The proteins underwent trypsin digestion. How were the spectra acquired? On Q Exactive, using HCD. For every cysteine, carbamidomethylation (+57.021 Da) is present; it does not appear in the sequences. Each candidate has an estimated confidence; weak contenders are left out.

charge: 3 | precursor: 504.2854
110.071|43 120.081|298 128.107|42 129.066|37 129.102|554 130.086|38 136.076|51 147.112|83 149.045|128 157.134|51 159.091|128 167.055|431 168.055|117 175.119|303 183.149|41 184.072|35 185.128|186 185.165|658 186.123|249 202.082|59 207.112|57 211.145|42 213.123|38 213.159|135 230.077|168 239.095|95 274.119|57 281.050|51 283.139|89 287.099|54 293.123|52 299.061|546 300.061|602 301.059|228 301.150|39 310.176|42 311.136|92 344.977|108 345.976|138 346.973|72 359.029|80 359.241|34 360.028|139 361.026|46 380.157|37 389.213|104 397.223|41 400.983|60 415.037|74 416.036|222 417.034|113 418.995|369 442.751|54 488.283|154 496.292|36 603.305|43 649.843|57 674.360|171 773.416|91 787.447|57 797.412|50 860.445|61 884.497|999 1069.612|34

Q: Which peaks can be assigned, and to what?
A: Imm-W 159.091 | y1 175.119 | a2 185.165 | b2 213.159 | int(NDG) 287.099 | int(DGK) 301.150 | b3-NH3 310.176 | y3 389.213 | int(PLW) 397.223 | y7²⁺ 442.751 | y4 488.283 | int(PLWV) 496.292 | y11²⁺ 649.843 | y5 674.360 | y6 787.447 | y7 884.497 | y9 1069.612

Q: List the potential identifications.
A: LVNDGKPLWVVDR (very strong)

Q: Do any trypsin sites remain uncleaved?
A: Zero missed sites.

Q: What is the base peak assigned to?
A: m/z 884.497: y7, the last 7 residues (PLWVVDR), charge 1+.